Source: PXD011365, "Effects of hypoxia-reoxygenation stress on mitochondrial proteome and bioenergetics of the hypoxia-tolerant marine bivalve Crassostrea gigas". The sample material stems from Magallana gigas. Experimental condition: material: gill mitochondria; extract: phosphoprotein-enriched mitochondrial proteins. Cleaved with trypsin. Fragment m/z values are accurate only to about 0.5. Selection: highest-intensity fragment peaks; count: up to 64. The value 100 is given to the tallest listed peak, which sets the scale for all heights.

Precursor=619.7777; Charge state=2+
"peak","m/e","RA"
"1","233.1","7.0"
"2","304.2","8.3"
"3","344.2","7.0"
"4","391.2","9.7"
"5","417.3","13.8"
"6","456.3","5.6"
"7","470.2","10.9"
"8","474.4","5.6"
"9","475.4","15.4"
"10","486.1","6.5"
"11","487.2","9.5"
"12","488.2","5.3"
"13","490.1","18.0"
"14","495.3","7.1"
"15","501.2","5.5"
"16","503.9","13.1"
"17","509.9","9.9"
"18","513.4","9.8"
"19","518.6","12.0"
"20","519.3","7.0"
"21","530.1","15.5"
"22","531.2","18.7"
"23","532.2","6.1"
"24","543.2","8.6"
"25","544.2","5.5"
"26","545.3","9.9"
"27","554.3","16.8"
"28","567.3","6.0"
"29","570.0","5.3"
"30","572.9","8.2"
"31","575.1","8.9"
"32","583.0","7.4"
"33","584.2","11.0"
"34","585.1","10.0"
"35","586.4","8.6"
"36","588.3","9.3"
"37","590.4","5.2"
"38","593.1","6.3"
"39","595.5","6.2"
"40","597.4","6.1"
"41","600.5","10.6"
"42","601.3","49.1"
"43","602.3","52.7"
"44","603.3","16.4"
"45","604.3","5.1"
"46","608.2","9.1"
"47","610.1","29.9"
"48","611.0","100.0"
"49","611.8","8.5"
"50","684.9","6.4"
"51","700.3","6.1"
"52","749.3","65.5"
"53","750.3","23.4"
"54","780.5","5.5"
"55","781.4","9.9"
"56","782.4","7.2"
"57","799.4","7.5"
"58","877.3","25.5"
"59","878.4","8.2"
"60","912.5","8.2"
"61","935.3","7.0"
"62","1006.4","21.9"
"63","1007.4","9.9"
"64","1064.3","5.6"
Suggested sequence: MTEQMSNLER - 0.99
Molecular formula: C48H83N15O19S2 | Calculated monoisotopic mass: 1237.5431 Da | Intensity explained: 50% | Cleavages seen: 8 of 9 | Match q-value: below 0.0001 | Precursor neutral mass: 1237.541 Da
Peak labels:
b2	233.1
y2	304.2
b3-H2O	344.2
y3	417.3
b4	490.1
y8++	503.9
y4	531.2
y4 13C	532.2
y9++	554.3
a5	593.1
y5-NH3	601.3
precursor-H2O++	611.0
y6	749.3
y6 13C	750.3
y7	877.3
y7 13C	878.4
b8	935.3
y8	1006.4
y8 13C	1007.4
b9	1064.3